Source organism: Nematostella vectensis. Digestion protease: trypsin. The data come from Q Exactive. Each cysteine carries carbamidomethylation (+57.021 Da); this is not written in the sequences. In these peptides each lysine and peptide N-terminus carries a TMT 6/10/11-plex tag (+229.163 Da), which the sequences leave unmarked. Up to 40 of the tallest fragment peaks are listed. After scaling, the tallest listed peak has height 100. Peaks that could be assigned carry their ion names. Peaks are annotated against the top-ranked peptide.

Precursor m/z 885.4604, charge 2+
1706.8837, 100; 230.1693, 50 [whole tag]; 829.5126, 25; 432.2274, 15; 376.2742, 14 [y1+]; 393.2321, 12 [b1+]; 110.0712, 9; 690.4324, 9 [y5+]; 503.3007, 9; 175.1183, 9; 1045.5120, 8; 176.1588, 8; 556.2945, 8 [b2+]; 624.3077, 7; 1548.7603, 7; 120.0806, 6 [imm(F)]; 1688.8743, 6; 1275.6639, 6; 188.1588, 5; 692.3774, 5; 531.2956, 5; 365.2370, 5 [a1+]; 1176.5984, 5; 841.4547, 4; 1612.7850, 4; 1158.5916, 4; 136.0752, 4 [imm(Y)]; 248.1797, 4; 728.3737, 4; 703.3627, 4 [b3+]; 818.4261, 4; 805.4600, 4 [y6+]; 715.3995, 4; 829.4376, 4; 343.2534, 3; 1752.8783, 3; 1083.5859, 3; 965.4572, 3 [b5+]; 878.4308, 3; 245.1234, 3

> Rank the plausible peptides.
YYFFDDGSGLK
Posterior probability: 0.99
Could also be: n/a

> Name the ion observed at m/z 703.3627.
m/z 703.3627 represents b3+, namely the first 3 residues (YYF), charge 1+.